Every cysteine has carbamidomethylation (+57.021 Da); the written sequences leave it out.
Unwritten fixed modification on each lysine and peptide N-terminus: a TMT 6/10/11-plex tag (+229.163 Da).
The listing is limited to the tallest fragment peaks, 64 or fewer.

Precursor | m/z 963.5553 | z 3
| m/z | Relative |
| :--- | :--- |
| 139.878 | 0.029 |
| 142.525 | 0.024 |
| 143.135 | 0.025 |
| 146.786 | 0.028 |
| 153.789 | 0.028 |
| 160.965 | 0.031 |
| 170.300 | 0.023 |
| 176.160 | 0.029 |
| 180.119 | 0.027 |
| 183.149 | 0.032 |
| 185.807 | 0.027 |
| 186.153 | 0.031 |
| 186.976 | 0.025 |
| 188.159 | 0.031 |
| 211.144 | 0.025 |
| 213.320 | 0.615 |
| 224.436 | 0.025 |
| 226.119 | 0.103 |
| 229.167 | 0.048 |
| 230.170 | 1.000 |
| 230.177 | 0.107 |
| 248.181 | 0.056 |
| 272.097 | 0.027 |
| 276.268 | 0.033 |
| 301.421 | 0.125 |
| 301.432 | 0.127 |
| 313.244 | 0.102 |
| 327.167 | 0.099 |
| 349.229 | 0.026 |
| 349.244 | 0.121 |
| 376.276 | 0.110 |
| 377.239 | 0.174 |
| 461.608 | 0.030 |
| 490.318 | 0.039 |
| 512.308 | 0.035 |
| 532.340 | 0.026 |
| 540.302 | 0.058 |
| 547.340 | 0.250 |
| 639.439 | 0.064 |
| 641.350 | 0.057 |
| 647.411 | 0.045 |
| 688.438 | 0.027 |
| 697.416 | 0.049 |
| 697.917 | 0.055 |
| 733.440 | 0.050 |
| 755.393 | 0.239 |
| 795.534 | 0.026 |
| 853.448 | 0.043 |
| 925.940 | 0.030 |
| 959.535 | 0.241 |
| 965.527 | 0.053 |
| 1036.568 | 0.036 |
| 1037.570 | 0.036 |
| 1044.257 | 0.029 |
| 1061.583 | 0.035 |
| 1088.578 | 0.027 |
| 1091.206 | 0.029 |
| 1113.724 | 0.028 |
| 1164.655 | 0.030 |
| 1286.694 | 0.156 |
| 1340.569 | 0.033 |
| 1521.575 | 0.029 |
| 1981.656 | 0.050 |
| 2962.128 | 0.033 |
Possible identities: {"FYTNPIAKPIPQTPESVGNK": "99%"}
Molecular formula: C125[13C]12H217N28[15N]3O36
Calculated monoisotopic mass: 2887.6416 Da
Precursor error: +0.8 ppm
Intensity explained: 52%
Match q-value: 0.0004
From protein: Nuclear pore complex protein Nup98-Nup96 (Nup98, Q6PFD9)
Position in protein: 658-677
Observed mass: 2887.644 Da
Order taken from the database: P5-I6, P9-T13, P14-E15, S16-V17
Peak assignments: 376.276 = y1; 490.318 = y2; 547.340 = y3; 733.440 = y5; 959.535 = y7; 377.239 = b1; 540.302 = b2; 641.350 = b3; 755.393 = b4; 965.527 = b6; 1036.568 = b7; 697.416 = b8^2+; 349.244 = a1; 512.308 = a2; 327.167 = internal PQT; 639.439 = internal PIAK; 230.170 = tag ion; 697.917 = b8^2+ iso1; 1037.570 = b7 iso1

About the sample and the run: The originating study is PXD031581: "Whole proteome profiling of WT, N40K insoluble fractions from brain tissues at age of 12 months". Source organism: Mus musculus. The protease used was trypsin. Peptides were fragmented with HCD and the spectra were recorded on Q Exactive HF.